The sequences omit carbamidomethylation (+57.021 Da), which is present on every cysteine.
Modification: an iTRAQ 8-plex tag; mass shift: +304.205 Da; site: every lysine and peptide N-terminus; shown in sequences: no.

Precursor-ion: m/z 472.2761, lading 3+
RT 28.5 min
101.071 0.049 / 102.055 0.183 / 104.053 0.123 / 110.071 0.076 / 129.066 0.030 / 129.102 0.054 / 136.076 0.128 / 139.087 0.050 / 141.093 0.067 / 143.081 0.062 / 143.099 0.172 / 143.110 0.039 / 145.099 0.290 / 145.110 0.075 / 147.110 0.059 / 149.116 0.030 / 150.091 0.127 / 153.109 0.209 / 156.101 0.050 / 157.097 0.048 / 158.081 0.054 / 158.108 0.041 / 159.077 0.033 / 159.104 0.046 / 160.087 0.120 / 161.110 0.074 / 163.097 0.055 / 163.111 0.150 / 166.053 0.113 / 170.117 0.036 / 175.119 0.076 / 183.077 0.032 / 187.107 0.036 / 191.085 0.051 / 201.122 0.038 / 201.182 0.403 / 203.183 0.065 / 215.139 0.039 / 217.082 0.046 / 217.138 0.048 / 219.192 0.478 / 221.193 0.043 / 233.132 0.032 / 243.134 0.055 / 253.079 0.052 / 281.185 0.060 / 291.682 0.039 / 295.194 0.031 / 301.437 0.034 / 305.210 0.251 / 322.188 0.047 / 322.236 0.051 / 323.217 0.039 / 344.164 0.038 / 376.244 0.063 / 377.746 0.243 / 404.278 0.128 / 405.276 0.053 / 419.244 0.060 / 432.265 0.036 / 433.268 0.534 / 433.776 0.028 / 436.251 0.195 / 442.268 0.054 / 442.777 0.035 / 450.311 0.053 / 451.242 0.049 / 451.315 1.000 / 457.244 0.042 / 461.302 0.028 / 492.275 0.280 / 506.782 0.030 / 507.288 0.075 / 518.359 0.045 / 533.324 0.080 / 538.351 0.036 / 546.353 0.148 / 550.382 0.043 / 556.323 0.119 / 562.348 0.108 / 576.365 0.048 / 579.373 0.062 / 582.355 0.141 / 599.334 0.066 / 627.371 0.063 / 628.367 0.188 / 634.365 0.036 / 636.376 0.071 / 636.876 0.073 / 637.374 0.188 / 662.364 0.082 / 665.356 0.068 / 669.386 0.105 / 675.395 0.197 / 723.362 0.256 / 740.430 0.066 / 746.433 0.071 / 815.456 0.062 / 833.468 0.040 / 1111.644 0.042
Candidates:
- QLEASMK, almost certain
Modified residues: only the fixed ones | Monoisotopic mass: 1413.8111 Da | Matched intensity: 30% | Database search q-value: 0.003 | Species: Penaeus vannamei | Residues whose order the peaks leave open: none
Labelled peaks: imm. Q (101.07), imm. E (102.06), imm. M (104.05), y_2++ (291.68), intact tag (305.21), a_1+ (405.28), b_1+ (433.27), y_1+ (451.32), a_2+ (518.36), b_2+ (546.35), y_2+ (582.36), y_3+ (669.39), b_3+ (675.40), y_4+ (740.43), b_4+ (746.43), b_5-H2O+ (815.46), b_5+ (833.47)

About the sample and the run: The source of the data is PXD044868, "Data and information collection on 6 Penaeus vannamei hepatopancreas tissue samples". Source species: Penaeus vannamei. The sample: material: hepatopancreas; treatment: white spot syndrome virus infection; time: 12 h post infection. The peptides result from digestion with trypsin. Mass spectrometer used: Q Exactive HF.